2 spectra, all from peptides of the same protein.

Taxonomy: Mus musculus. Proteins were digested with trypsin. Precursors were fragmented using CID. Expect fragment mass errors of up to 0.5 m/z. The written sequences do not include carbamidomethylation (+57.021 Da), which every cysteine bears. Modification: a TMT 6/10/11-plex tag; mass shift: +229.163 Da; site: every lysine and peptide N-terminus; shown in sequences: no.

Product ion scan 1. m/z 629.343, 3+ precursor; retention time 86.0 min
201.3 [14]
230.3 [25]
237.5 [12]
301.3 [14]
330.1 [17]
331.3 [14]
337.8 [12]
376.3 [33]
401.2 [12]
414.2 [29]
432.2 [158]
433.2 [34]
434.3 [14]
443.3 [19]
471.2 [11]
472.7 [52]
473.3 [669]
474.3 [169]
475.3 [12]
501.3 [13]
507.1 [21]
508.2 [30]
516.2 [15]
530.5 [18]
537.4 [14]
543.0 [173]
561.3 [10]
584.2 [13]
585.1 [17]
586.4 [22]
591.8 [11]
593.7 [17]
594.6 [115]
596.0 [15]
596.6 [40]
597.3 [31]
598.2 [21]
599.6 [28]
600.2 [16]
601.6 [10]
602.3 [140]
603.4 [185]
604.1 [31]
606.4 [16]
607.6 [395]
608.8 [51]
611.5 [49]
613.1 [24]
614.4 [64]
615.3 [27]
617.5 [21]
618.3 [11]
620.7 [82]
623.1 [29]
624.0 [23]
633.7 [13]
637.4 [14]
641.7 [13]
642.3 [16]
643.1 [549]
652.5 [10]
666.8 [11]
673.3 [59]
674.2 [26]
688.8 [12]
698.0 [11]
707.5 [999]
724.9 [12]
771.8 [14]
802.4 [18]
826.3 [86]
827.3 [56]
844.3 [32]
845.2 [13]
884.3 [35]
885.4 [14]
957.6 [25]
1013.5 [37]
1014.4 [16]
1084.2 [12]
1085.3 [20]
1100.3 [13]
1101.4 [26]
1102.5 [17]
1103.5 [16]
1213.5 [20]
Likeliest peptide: TPDEVLEAEAEPK - 0.99
Identified fragments:
  707.5 b11(2+)
  473.3 y2
  643.1 b10(2+)
  607.6 b9(2+) or y9(2+)
  543.0 b8(2+) or b3
  474.3 y2+i
  602.3 y3
  673.3 y4
  1013.5 b7
  884.3 b6
  376.3 y1
  674.2 y4+i
  507.1 b7(2+)
  1014.4 b7+i
  885.4 b6+i

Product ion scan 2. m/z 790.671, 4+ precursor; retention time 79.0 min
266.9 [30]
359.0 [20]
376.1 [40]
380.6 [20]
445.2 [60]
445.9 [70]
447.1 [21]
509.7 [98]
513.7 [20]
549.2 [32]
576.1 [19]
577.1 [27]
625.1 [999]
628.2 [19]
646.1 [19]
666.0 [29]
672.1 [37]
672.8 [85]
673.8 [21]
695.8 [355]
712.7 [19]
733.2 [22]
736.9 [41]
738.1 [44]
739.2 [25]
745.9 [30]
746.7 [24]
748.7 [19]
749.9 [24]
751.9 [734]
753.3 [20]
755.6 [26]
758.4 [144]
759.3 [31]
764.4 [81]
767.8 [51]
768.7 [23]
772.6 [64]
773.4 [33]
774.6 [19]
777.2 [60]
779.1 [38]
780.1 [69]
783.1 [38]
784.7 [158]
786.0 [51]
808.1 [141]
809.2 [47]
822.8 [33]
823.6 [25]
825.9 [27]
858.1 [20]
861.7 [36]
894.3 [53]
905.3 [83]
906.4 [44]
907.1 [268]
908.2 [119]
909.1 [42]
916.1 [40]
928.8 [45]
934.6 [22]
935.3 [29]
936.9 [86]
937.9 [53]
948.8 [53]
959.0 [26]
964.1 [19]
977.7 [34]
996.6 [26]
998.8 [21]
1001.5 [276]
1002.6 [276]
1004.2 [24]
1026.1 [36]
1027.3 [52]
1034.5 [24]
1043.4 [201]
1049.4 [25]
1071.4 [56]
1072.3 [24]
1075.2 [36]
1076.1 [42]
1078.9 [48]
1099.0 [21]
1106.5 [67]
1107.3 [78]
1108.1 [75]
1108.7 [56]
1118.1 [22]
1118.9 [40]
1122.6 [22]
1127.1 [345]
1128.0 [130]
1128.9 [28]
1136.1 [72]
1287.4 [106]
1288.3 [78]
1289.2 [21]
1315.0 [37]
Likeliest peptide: SEMCAVPAPDKPALSEEEVERK - 0.99
Identified fragments:
  625.1 y12(3+)
  751.9 y16(3+)
  695.8 y14(3+)
  1127.1 y16(2+)
  907.1 b6
  1043.4 y14(2+)
  784.7 y17(3+)
  758.4 y11(2+)
  808.1 b5
  908.2 b6+i
  1287.4 b10
  509.7 y6(2+)
  936.9 y12(2+)
  905.3 y20(3+)
  1288.3 b10+i
  445.9 b2
  809.2 b5+i
  376.1 y1
  1075.2 b8
  577.1 b3
  1004.2 b7

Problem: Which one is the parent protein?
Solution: Eukaryotic translation initiation factor 4 gamma 3 (Eif4g3, Q80XI3).